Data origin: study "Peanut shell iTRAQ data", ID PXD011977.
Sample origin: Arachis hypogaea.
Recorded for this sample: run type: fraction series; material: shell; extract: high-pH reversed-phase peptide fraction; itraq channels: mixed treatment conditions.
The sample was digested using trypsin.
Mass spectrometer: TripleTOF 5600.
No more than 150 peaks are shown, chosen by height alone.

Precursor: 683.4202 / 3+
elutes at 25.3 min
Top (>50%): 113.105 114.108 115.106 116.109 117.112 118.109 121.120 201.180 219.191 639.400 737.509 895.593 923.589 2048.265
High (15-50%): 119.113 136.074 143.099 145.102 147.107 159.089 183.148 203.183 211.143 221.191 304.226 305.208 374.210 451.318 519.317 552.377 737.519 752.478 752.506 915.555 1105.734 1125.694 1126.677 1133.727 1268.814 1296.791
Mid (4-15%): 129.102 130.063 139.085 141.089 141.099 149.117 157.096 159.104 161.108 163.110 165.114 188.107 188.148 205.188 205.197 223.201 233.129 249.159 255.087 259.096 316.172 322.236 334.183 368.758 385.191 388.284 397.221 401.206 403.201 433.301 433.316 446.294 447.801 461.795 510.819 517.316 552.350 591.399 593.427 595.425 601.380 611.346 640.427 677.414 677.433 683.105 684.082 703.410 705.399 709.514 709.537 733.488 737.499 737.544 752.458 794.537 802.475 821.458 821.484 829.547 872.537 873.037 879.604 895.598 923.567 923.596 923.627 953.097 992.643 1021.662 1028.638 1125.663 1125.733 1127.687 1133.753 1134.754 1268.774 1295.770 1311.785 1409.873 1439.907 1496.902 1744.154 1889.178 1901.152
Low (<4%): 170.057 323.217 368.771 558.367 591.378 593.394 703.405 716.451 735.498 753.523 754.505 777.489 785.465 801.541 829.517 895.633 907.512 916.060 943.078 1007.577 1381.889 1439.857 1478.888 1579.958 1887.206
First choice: (+304.21)-K(+304.21)WPLYLSTK(+304.21)
Match confidence: firm, 99%
PTMs: an iTRAQ 8-plex tag on the N-terminus, an iTRAQ 8-plex tag on K1 and an iTRAQ 8-plex tag on K9
Backbone bonds with an ion: 8 of 8
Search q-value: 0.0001
Neutral mass: 2047.239 Da
Order taken from the database: none
Assigned peaks: y1 (451.318), y3 (639.400), y4 (752.478), y5 (915.555), y6 (1028.638), y7 (1125.694), y8 (1311.785), b1 (737.509), b2 (923.589), b3++ (510.819), b4 (1133.727), b5 (1296.791), b6 (1409.873), b7 (1496.902), b4-H2O++ (558.367), b7-H2O (1478.888), b8-H2O (1579.958), a1 (709.514), a2 (895.593), a3 (992.643), a4 (1105.734), precursor-H2O+++ (677.433), precursor (2048.265), internal WPL (397.221), immonium Y (136.074), immonium W (159.089), reporter (113.105), reporter (114.108), reporter (115.106), reporter (116.109), reporter (117.112), reporter (118.109), reporter (119.113), reporter (121.120)